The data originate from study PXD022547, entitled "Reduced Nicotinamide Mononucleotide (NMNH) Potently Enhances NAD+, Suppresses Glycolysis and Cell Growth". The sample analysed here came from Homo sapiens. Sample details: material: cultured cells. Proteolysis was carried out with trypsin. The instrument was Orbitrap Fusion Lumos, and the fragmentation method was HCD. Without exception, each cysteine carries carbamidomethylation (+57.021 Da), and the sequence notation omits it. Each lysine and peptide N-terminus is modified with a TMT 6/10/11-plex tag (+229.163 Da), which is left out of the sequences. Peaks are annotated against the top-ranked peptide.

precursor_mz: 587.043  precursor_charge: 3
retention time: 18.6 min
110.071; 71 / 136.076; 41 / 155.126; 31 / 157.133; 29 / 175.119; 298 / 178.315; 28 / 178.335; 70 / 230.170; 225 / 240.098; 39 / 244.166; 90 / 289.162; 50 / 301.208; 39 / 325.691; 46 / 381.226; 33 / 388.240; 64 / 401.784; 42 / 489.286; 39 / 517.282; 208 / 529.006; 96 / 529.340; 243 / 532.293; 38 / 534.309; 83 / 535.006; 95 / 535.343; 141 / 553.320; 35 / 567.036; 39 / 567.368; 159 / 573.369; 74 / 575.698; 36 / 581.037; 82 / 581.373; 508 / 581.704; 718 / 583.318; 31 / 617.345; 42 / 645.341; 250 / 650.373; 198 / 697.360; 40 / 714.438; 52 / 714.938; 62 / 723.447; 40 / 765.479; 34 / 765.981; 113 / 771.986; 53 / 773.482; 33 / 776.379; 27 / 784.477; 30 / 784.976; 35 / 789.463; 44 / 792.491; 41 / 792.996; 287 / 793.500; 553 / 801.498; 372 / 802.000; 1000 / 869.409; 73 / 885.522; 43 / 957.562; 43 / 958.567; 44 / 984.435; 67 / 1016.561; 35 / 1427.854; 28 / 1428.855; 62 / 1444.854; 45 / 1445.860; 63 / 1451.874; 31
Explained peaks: no ion series assigned
Matches: unidentified
Precursor neutral mass: 1758.107 Da